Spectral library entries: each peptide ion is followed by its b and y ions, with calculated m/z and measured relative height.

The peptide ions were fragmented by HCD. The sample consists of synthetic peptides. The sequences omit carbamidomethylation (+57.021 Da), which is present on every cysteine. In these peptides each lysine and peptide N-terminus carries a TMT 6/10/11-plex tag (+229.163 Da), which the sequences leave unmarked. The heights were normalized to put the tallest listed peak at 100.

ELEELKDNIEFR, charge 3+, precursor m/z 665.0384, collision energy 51
175.119 100 y1
322.187 96 y2
359.213 96 b1
451.230 5 y3
472.297 45 b2
564.314 5 y4
600.866 3 b6++
601.339 62 b3
658.379 12 b7++
678.357 31 y5
715.401 11 b8++
730.382 61 b4
793.384 4 y6
843.466 12 b5

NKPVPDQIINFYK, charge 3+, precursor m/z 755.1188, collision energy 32
344.213 3 b1
351.239 11 b2++
376.276 19 y1
399.766 3 b3++
449.300 47 b4++
497.826 1 b5++
539.339 34 y2
555.340 100 b6++
619.369 92 b7++
675.911 88 b8++
683.882 5 y9++
686.407 27 y3
701.471 7 b2
732.453 44 b9++
789.474 32 b10++
798.524 1 b3
800.450 62 y4
863.009 12 b11++
897.592 18 b4
913.534 40 y5
944.540 2 b12++
960.572 2 y12++
1026.619 7 y6
1109.672 5 b6
1154.677 15 y7
1237.730 5 b7
1269.704 2 y8
1350.815 5 b8
1366.757 12 y9
1463.899 2 b9
1562.878 3 y11

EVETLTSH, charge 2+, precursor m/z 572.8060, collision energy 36
156.077 100 y1
243.109 39 y2
344.156 7 y3
359.213 53 b1
458.281 42 b2
587.324 46 b3
688.371 85 b4
801.456 44 b5
902.503 35 b6
989.535 16 b7

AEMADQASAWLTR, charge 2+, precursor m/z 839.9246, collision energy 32
175.119 25 y1
276.167 6 y2
301.207 21 b1
389.251 6 y3
430.250 36 b2
561.290 22 b3
575.330 8 y4
632.328 17 b4
646.367 4 y5
733.399 10 y6
747.354 96 b5
804.436 15 y7
875.413 18 b6
932.495 100 y8
946.450 20 b7
1033.482 17 b8
1047.522 21 y9
1104.519 44 b9
1118.559 31 y10
1249.599 36 y11
1290.599 16 b10
1378.642 30 y12
1403.683 9 b11
1504.730 11 b12

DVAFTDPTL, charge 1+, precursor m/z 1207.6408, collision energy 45
233.150 3 y2
330.202 1 y3
345.197 100 b1
444.266 40 b2
515.303 26 b3
662.371 4 b4
878.446 1 b6

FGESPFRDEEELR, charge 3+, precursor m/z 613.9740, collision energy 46
175.119 100 y1
288.203 83 y2
377.239 21 b1
417.246 14 y3
434.260 35 b2
473.733 1 y7++
525.782 4 b7++
546.288 14 y4
563.303 74 b3
583.296 11 b8++
595.794 2 y9++
639.310 6 y10++
647.817 8 b9++
650.335 53 b4
675.331 28 y5
712.338 7 b10++
732.342 5 y12++
776.859 1 b11++
790.358 21 y6
894.456 5 b6

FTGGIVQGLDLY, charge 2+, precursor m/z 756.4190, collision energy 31
182.081 5 y1
295.165 7 y2
377.239 3 b1
478.286 3 b2
535.308 2 b3
592.329 20 b4
705.413 100 b5
708.356 2 y6
804.482 79 b6
932.540 28 b7
989.562 28 b8
1102.646 8 b9
1217.673 30 b10

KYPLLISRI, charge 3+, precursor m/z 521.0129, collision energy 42
132.102 6 y1
288.203 3 y2
294.218 51 b1++
375.235 17 y3
375.749 62 b2++
424.276 12 b3++
480.818 100 b4++
488.319 29 y4
537.360 85 b5++
587.428 10 b1
593.902 19 b6++
601.403 26 y5
637.418 16 b7++
714.487 11 y6
750.491 4 b2
811.540 32 y7
960.628 2 b4
974.603 11 y8
1073.712 4 b5

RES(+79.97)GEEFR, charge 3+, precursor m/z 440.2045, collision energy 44
175.119 100 y1
193.639 37 b1++
258.161 13 b2++
322.187 79 y2
386.271 5 b1
451.230 28 y3
580.273 8 y4
637.294 14 y5

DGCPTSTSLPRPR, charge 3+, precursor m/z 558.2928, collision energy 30
175.119 38 y1
263.166 35 y4++
272.172 27 y2
319.708 13 y5++
345.197 37 b1
363.224 15 y6++
402.219 5 b2
413.748 14 y7++
428.273 3 y3
457.264 17 y8++
525.326 80 y4
556.315 26 y10++
562.249 100 b3
636.330 5 y11++
638.410 7 y5
664.841 42 y12++
701.353 12 b11++
725.442 15 y6
749.880 13 b12++
760.350 24 b5
826.489 8 y7
847.382 7 b6
913.521 9 y8
948.429 2 b7
1014.569 3 y9
1035.461 7 b8
1148.546 4 b9

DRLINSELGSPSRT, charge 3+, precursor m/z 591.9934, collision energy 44
120.066 8 y1
230.629 7 y4++
251.153 100 b2++
276.167 7 y2
307.695 12 b3++
345.197 42 b1
359.198 23 y7++
363.199 8 y3
364.237 8 b4++
421.258 24 b5++
460.251 32 y4
464.774 26 b6++
467.235 2 y9++
501.298 9 b2
529.296 89 b7++
547.283 10 y5
585.838 21 b8++
604.305 48 y6
614.348 44 b9++
657.864 13 b10++
706.391 1 b11++
715.392 3 y13++
717.389 22 y7
727.466 2 b4
749.907 3 b12++
841.509 3 b5
846.432 5 y8
928.541 2 b6
933.464 6 y9
1047.506 6 y10
1057.584 9 b7
1160.591 3 y11
1227.689 2 b9
1273.675 2 y12
1314.721 1 b10

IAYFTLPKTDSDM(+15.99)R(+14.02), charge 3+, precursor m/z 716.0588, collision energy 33
189.135 8 y1
336.170 43 y2
343.254 15 b1
414.291 10 b2
538.229 8 y4
577.355 10 b3
604.811 10 y8++
661.353 2 y9++
696.936 5 b8++
711.877 2 y10++
724.423 8 b4
747.460 3 b9++
754.304 1 y6
785.411 2 y11++
804.974 25 b10++
825.471 11 b5
848.490 2 b11++
866.943 2 y12++
902.461 8 y13++
906.003 100 b12++
938.555 9 b6
979.521 4 b13++
1208.614 2 y8